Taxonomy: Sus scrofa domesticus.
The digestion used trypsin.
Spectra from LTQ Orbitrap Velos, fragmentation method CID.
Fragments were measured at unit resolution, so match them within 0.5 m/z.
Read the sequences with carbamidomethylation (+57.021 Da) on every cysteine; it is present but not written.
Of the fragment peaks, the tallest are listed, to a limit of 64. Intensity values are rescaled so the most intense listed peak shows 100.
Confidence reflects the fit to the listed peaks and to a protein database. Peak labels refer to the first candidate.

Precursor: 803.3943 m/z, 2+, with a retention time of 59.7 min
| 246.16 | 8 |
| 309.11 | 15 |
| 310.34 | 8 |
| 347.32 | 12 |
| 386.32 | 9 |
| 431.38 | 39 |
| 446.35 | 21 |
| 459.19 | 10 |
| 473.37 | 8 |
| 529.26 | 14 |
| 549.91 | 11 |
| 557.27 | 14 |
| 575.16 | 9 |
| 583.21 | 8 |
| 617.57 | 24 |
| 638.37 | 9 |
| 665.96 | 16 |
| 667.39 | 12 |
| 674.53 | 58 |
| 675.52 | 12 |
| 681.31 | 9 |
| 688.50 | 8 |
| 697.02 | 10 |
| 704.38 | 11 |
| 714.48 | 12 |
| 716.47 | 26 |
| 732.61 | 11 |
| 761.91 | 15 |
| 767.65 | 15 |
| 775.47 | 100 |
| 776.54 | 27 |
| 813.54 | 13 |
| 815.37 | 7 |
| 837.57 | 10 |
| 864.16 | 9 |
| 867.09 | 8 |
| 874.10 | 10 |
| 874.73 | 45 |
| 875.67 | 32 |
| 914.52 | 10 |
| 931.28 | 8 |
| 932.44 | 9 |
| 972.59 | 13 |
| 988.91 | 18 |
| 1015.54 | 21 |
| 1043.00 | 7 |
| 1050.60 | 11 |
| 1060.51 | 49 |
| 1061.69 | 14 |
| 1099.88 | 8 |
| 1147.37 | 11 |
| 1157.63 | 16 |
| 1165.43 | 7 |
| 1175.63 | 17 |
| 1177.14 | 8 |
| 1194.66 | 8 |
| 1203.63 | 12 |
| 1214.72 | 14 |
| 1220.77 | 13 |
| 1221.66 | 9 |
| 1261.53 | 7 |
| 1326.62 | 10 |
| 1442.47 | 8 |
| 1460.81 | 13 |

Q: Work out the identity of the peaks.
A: 246.16 = y2, 431.38 = y4, 617.57 = y5, 674.53 = y6, 775.47 = y7, 874.73 = y8, 1060.51 = y9, 1220.77 = y10, 386.32 = b4, 732.61 = b6, 932.44 = b8, 1175.63 = b10, 1203.63 = y10-NH3, 529.26 = b5-NH3, 714.48 = b6-H2O, 813.54 = b7-H2O, 914.52 = b8-H2O, 972.59 = b9-NH3, 1157.63 = b10-H2O, 1214.72 = b11-H2O, 704.38 = a6, 675.52 = y6 isotope, 776.54 = y7 isotope, 1061.69 = y9 isotope, 1221.66 = y10 isotope

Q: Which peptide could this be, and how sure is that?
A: VGTQCWVTGWGQVK
Assignment confidence: firm, 99%